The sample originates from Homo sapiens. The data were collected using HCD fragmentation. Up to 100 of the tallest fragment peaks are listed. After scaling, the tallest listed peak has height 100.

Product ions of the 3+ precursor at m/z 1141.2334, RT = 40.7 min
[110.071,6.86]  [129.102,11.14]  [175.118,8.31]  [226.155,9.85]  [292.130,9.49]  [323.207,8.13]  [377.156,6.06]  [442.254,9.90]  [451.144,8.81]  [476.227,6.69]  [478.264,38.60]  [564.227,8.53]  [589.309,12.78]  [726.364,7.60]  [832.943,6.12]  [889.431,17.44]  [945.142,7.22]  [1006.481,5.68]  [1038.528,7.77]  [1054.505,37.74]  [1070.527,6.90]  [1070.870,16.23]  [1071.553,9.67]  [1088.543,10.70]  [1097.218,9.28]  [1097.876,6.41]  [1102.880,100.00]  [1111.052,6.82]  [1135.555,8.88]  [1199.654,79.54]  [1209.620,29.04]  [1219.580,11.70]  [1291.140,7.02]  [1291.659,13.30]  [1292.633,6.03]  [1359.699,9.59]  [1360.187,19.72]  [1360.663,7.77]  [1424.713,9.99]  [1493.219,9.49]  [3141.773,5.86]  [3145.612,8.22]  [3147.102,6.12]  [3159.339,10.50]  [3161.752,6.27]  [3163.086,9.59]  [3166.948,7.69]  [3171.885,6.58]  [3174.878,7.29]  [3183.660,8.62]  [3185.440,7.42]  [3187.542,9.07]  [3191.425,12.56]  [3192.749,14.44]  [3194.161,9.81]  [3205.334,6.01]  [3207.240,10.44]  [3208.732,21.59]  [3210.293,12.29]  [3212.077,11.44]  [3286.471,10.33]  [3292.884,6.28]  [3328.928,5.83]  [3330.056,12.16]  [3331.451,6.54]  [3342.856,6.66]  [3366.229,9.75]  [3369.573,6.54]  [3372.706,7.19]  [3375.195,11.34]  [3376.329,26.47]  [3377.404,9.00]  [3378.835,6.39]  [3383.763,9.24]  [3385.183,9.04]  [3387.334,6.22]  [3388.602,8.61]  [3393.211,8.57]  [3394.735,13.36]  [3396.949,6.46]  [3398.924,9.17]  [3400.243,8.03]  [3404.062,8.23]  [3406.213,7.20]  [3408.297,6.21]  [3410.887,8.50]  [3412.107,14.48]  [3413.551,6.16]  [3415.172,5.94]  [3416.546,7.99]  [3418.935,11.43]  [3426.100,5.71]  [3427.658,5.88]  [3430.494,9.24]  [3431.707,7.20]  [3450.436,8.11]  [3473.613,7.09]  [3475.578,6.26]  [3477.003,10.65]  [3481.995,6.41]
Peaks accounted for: 110.071 imm(H) | 175.118 y1+ | 292.130 b3-H2O+ | 832.943 y14++ | 1054.505 b18++ | 1135.555 p-NH3+++ | 1199.654 y10+ | 1209.620 y21++ | 1291.140 y22++
Candidate peptides: {"DPPKHEHYPTPSGWQPPRDPPPNLPYFVR": "90%"}
Modifications: none
Molecular formula: C160H225N43O42
Calculated mass: 3420.6792 Da
Mass error: -0.3 ppm
Bonds covered: 6 of 28
Protein match: Large ribosomal subunit protein mL49 (MRPL49, Q13405)
Protein positions: 59-87
Protein's organism: Homo sapiens